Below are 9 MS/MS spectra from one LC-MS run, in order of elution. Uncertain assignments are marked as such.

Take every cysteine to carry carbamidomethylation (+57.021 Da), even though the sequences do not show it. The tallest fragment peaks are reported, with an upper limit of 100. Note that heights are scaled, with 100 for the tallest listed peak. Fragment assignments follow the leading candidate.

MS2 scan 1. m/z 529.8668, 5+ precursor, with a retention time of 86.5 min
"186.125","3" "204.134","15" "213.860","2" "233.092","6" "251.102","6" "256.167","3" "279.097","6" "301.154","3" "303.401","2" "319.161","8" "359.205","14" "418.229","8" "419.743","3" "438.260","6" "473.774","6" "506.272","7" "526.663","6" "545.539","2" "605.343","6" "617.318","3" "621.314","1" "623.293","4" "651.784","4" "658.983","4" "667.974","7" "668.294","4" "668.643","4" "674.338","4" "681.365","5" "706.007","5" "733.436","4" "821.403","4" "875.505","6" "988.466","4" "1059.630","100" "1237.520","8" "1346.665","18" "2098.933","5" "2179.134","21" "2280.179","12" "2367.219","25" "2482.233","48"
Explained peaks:
204.134 y2 +GK
319.161 y3 +N(deam)
418.229 y4 +V
419.743 y8²⁺
681.365 y19³⁺
2179.134 y20 +H
2280.179 y21 +T
2367.219 y22 +S
2482.233 y23 +D
279.097 b2 +YD
1237.520 b11
667.974 b18³⁺
186.125 y2-H2O
251.102 a2
What it could be: {"YDSTHGRFDGTVEVKDGHLIVN(deam)GK": "very likely, 90%"}

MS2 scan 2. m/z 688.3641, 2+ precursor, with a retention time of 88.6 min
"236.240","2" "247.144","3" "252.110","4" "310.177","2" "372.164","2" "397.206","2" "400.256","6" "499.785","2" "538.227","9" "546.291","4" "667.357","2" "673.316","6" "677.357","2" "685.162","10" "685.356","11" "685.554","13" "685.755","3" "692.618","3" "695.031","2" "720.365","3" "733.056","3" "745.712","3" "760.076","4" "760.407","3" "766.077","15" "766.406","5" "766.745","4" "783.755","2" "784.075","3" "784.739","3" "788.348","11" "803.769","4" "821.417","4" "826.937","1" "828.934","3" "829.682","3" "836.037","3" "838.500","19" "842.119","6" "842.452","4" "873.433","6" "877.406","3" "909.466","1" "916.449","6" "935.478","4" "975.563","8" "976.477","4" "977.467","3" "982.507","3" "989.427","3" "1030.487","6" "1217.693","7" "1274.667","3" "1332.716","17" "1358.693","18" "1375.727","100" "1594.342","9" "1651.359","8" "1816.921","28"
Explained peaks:
400.256 y4
838.500 y8
975.563 y9 +H
1217.693 y11 +LE
538.227 b4
877.406 b7 +PIE
976.477 b8 +V
1375.727 parent
What it could be: {"(carb)-DLEHPIEVPVGK": "long shot, 35%"}

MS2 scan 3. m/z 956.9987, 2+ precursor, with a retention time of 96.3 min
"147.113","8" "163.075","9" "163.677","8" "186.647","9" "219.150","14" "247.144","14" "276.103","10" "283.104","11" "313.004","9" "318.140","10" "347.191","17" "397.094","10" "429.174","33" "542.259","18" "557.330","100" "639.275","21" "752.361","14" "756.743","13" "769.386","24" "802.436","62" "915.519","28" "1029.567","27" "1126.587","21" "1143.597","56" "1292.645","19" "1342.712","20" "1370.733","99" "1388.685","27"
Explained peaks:
147.113 y1 +K
347.191 y3 +AE
557.330 y5 +PL
802.436 y8 +GST
915.519 y9 +I
1029.567 y10 +N
1143.597 y11 +N
1370.733 y13 +NL
429.174 b4
542.259 b5 +L
769.386 b7 +NL
1126.587 y11-NH3
283.104 b3-H2O
639.275 b6-NH3
752.361 b7-NH3
What it could be: {"DGQQLNLNNIGSTPLAEK selected as M+1": "near certain, 99%"}

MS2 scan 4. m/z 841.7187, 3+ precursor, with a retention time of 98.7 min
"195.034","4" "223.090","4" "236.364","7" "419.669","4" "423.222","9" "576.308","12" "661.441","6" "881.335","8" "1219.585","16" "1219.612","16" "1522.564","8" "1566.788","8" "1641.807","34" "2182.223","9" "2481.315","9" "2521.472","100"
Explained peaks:
576.308 y6
1219.585 y12
1641.807 y16
881.335 b8
423.222 internal-PPVE
What it could be: {"MSDEPSYAPPVEPGCVMVGGTVSR selected as M+1": "toss-up, 60%"}

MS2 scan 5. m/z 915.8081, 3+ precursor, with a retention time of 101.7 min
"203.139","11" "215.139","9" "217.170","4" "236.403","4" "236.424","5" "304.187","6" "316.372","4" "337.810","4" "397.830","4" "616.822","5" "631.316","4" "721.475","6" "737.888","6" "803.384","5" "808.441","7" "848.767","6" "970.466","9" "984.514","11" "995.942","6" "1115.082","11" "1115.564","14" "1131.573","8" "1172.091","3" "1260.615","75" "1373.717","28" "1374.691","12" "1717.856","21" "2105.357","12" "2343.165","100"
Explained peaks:
203.139 y2 +AL
304.187 y3 +T
215.139 b2 +TL
984.514 b9
1131.573 b10 +F
1260.615 b11 +E
1373.717 b12 +I
737.888 b13²⁺ +T
1717.856 b16 +N(deam)GA
1115.082 b22²⁺
2343.165 b23 +N
1172.091 b23²⁺
What it could be: {"TLAEGQRVEFEITN(deam)GAKGPSAANVTAL": "likely, 80%"}

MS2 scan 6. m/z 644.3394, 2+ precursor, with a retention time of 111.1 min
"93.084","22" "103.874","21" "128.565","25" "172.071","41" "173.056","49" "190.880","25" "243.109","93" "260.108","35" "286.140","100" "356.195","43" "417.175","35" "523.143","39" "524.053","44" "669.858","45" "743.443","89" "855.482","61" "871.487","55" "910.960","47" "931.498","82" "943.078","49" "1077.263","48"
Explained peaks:
743.443 y7
871.487 y8 +Q
173.056 b1 +(carb)-E
286.140 b2 +I
417.175 b3 +M
356.195 internal-LNQ
What it could be: {"(carb)-EIMQVALNQAK": "toss-up, 40%"}

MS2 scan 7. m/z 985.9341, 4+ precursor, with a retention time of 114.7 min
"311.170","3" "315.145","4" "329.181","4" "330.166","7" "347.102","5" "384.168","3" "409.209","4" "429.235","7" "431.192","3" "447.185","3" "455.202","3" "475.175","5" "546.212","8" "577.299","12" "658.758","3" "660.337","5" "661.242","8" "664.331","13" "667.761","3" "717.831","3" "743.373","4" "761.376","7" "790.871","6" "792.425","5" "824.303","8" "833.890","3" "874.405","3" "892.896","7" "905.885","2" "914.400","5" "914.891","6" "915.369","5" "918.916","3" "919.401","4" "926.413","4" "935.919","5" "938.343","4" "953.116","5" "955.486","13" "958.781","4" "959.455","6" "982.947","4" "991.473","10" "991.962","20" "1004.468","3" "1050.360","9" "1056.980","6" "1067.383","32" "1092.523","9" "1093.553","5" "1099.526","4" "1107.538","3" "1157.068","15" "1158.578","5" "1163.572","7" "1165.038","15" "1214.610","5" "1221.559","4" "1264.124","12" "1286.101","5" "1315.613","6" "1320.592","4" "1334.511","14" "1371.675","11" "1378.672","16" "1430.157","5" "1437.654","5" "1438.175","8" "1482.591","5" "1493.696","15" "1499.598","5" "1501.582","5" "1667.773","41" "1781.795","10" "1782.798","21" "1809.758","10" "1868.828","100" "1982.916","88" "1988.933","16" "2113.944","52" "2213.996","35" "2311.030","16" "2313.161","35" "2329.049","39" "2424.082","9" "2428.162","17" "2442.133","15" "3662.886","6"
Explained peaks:
409.209 y3 +FDK
577.299 y5 +PA
664.331 y6 +S
792.425 y7 +K
955.486 y8 +Y
1163.572 y10 +AH
1378.672 y12 +NT
1493.696 y13 +N(deam)
790.871 y14²⁺ +S
1667.773 y15 +S
1782.798 y16 +D
1982.916 y18 +LS
991.962 y18²⁺
2113.944 y19 +M
2329.049 y21 +NT
1165.038 y21²⁺
2442.133 y22 +L
1221.559 y22²⁺
926.413 y25³⁺ +TSF
1437.654 y26²⁺ +P
958.781 y26³⁺
315.145 b3 +AGW
475.175 b4 +C
546.212 b5 +A
661.242 b6 +D
824.303 b7 +Y
938.343 b8 +N
1067.383 b9 +E
1499.598 b13
982.947 y18-H2O²⁺
2311.030 y21-H2O
2424.082 y22-H2O
1286.101 y23-H2O²⁺
1050.360 b9-NH3
1334.511 b12-H2O
1482.591 b13-NH3
1809.758 b16-H2O
447.185 a4
311.170 internal-LNT-H2O
329.181 internal-LNT
347.102 internal-CAD
431.192 internal-PAFD
660.337 internal-PTSFLN
What it could be: {"AGWCADYNEPTSFLNTMLSDSSN(deam)NTAHYKSPAFDK": "very likely, 95%"}

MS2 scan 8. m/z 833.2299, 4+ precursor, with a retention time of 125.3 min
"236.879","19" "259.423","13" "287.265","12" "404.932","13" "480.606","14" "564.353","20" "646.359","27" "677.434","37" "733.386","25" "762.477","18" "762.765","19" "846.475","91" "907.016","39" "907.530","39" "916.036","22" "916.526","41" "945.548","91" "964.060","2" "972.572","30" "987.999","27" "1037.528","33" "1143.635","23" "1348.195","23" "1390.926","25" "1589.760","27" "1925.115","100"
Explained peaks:
646.359 y6
733.386 y7 +S
846.475 y8 +L
945.548 y9 +V
564.353 b5
677.434 b6 +I
916.036 b17²⁺
972.572 b18²⁺ +I
1143.635 b22²⁺
762.765 b22³⁺
907.016 b17-H2O²⁺
907.530 b17-NH3²⁺
964.060 b18-NH3²⁺
What it could be: {"TVLHLIPSGILRENVTSIIGN(deam)GVVLSPSALMK": "likely, 80%"}

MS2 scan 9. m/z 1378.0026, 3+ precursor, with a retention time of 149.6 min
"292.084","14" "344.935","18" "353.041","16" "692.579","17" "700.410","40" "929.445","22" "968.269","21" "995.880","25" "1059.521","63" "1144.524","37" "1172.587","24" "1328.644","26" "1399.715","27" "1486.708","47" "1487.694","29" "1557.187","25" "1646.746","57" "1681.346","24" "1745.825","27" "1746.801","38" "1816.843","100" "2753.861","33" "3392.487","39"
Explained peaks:
700.410 y6
1059.521 y9 +DEN(deam)
1172.587 y10 +L
1486.708 y13 +GEQ
1646.746 y14 +C
1745.825 y15 +V
1816.843 y16 +A
929.445 b8
1144.524 b11 +SGA
1328.644 b13 +LA
What it could be: {"NEQMAELLSGALAPETLAESFIAVCGEQLDEN(deam)GQNLIR": "very likely, 85%"}

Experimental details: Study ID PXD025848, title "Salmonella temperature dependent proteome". The biological material was derived from Salmonella enterica subsp. enterica serovar Typhimurium str. 14028S. Conditions of this sample: strain: 14028s (NCTC 12023); genotype: wild type; material: whole cell lysate; treatment: growth temperature 20 °C; medium: LB medium. Protease used: trypsin. Spectra from Q Exactive.